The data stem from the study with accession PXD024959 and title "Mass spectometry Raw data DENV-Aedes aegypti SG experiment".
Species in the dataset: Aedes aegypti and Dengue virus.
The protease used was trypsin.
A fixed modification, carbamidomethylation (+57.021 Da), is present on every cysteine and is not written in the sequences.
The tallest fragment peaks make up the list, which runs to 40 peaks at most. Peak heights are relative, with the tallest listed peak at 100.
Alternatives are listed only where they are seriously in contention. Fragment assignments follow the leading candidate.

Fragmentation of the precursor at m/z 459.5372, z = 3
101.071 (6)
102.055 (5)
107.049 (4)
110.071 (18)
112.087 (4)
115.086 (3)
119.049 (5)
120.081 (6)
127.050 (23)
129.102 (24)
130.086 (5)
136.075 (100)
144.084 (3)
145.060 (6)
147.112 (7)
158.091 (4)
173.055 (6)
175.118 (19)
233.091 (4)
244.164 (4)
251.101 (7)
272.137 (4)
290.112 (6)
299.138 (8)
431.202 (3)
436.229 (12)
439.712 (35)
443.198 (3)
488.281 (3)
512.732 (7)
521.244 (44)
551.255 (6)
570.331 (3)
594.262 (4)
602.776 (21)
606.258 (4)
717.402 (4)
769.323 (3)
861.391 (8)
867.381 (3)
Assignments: 175.118 = y1 +R, 436.229 = y3 +FN, 551.255 = y4 +D, 439.712 = y7++ +GNR, 521.244 = y8++ +Y, 602.776 = y9++ +Y, 173.055 = b2 +GD, 158.091 = y1-NH3, 272.137 = y2-NH3, 861.391 = y7-NH3, 431.202 = y7-NH3++, 512.732 = y8-NH3++, 594.262 = y9-NH3++, 145.060 = a2, 443.198 = internal GNRD, 112.087 = Imm-R-NH3, 120.081 = Imm-F, 136.075 = Imm-Y
Ranking:
  GDYYGNRDFNR, 99%
PTMs: none
Elemental formula: C59H81N19O20
Calculated mass: 1375.5905 Da
Bond coverage: 6 of 10
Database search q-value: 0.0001
Order not fixed by the main ion series: G1-D2, G5-R7, F9-N10